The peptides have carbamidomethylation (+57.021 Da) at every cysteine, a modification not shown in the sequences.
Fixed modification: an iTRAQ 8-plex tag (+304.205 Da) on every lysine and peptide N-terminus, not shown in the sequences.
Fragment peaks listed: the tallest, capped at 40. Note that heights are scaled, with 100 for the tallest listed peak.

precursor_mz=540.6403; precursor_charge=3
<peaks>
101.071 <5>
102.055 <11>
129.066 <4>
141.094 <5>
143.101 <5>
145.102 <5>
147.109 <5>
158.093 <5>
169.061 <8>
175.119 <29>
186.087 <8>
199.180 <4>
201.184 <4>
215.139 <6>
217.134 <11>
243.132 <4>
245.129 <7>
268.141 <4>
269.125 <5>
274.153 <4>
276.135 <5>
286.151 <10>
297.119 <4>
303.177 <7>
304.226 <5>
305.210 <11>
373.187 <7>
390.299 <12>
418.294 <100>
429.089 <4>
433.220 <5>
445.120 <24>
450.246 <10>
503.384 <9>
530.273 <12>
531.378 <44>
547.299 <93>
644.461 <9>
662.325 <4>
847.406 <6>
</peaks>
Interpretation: LILEGQDPFQR
Assignment confidence: almost certain
Lower-ranked matches: none found
PTMs: only the fixed ones
Elemental formula: C66[13C]7H118N19[15N]O21
Error: +0.3 ppm
Source protein: ubiquitinyl hydrolase 1 (Usp38, D3Z8K5)
Protein positions: 48-58
Stretches of unproven order: G5-Q6
Peak labels: 101.071 = imm Q, 102.055 = imm E, 158.093 = y1-NH3+, 175.119 = y1+, 186.087 = int(GQ), 215.139 = int(LE-CO), 217.134 = int(PF-CO), 243.132 = int(LE), 245.129 = int(PF), 274.153 = y4++, 276.135 = int(FQ), 286.151 = y2-NH3+, 303.177 = y2+, 305.210 = cleaved tag, 373.187 = int(PFQ), 390.299 = a1+, 418.294 = b1+, 433.220 = y3-NH3+, 450.246 = y3+, 503.384 = a2+, 530.273 = y4-NH3+, 531.378 = b2+, 547.299 = y4+, 644.461 = b3+, 662.325 = y5+, 847.406 = y7+

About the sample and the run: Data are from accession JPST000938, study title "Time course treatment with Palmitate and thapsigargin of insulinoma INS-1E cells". Species of origin: Rattus rattus. Conditions of this sample: material: INS-1E insulinoma cells; strain: INS-1E. Proteins were proteolysed with trypsin. The instrument in this experiment was LTQ Orbitrap Velos; ions were fragmented by HCD.